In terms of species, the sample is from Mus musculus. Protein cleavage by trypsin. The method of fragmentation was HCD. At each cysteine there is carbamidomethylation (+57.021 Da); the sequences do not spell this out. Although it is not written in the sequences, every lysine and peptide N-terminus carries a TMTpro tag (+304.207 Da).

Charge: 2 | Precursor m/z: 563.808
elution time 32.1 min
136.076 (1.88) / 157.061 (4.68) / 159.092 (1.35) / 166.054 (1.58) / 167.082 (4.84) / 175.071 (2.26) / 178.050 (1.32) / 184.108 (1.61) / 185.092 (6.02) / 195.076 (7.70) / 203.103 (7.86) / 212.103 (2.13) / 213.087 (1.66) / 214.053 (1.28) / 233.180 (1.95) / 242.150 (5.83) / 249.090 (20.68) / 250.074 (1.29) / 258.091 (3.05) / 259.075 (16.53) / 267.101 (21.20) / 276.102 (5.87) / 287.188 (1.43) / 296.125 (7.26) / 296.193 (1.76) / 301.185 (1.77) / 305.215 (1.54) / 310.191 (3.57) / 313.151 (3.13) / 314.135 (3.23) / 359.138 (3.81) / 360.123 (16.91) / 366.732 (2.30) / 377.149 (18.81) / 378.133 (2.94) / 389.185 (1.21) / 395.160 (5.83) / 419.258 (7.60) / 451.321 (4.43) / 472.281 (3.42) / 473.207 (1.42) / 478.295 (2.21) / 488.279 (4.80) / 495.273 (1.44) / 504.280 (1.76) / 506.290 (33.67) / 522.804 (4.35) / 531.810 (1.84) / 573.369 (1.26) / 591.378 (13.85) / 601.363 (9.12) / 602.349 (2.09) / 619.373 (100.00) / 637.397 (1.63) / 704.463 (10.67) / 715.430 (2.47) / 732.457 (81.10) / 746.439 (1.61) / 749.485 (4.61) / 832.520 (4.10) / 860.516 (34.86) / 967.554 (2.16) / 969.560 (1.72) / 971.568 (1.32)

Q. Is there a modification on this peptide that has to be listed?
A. Yes. Present: oxidation on M6.

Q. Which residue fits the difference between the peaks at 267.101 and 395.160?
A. The residue matching the gap of 128.059 is glutamine (Q), residue mass 128.059.

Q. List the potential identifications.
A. NSLIQM[Oxidation]T (very strong)

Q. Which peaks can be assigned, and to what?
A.
- 203.103: y2-CH4SO
- 242.150: internal-IQ
- 249.090: y2-H2O
- 267.101: y2
- 276.102: internal-QM[Oxidation]
- 305.215: whole tag
- 377.149: y3-H2O
- 378.133: y3-NH3
- 389.185: internal-IQM[Oxidation]
- 395.160: y3
- 419.258: b1
- 478.295: a2
- 488.279: b2-H2O
- 506.290: b2
- 531.810: prec-CH4SO++
- 591.378: a3
- 601.363: b3-H2O
- 602.349: b3-NH3
- 619.373: b3
- 704.463: a4
- 715.430: b4-NH3
- 732.457: b4
- 832.520: a5
- 860.516: b5

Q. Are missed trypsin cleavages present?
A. No, none.